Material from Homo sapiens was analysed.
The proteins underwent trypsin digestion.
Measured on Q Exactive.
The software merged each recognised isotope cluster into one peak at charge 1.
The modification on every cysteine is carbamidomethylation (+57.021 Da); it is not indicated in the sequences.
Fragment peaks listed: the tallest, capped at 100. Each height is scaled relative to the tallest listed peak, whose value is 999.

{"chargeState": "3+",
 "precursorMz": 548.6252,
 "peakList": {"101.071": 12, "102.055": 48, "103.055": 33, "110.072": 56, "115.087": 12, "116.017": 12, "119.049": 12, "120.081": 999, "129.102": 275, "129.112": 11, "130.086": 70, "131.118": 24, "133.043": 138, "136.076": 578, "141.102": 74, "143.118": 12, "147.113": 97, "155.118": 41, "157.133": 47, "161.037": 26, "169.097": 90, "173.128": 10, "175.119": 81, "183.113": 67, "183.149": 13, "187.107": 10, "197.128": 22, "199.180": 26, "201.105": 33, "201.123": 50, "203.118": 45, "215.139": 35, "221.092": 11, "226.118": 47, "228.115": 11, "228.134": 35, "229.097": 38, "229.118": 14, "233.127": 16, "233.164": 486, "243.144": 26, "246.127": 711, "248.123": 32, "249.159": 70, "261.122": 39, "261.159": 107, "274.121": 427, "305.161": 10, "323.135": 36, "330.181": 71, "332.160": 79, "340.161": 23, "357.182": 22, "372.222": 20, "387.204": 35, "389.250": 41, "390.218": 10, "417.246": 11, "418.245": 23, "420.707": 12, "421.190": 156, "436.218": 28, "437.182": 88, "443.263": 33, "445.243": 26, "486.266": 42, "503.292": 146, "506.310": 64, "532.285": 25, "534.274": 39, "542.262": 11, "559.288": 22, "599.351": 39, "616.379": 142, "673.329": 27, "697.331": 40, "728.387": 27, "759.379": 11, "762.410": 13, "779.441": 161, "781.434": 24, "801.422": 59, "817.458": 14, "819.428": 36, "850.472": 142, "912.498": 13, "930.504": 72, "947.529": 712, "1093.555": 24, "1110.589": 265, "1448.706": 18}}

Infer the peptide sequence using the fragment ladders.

Precursor (3+) at m/z 548.6252: neutral mass 1642.854 Da.

y series | from C-terminus | start H2O + H+ (19.018):
y1 147.113: +128.095 = K
y3 389.250: +242.137 = a gap consistent with E + L/I, or K + N
y4 503.292: +114.042 = N
y5 616.379: +113.087 = L/I
y6 779.441: +163.062 = Y
y7 850.472: +71.031 = A
y8 947.529: +97.057 = P
y9 1110.589: +163.060 = Y
How far from the last y ion to MH+? 533.27 = an unassigned stretch

b series from the N-terminal end, starting value H+ (1.007):
b2 261.159: +260.152 = a gap consistent with F + L/I
b3 421.190: +160.031 = C(+57.02)
b4 534.274: +113.084 = L/I
b5 697.331: +163.057 = Y

Sequence with mass gaps: [260.152 Da]CLYPAYLN[242.137 Da]K. Each L may be isoleucine.

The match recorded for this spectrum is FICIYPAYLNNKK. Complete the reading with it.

Gap 260.152 -> FI (260.152)
Gap 242.137 -> NK (242.138)
Total: 1642.854 Da calculated, 1642.854 Da from the precursor.

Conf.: very high
Ion assignments: 147.113 is y1, 389.250 is y3, 503.292 is y4, 616.379 is y5, 779.441 is y6, 850.472 is y7, 947.529 is y8, 1110.589 is y9, 261.159 is b2, 421.190 is b3, 534.274 is b4, 697.331 is b5, 129.102 is y1-18, 130.086 is y1-17, 372.222 is y3-17, 486.266 is y4-17, 599.351 is y5-17, 762.410 is y6-17, 930.504 is y8-17, 1093.555 is y9-17, 233.164 is a2, 141.102 is PA-28 internal, 169.097 is PA internal, 228.134 is LN internal, 233.127 is YP-28 internal, 243.144 is NK internal, 246.127 is IC-28 internal, 261.122 is YP internal, 274.121 is IC internal, 332.160 is YPA internal, 387.204 is ICI internal, 437.182 is CIY internal, 445.243 is IYPA internal, 559.288 is PAYLN internal, 673.329 is PAYLNN internal, 120.081 is F immonium, 133.043 is C(cam) immonium, 136.076 is Y immonium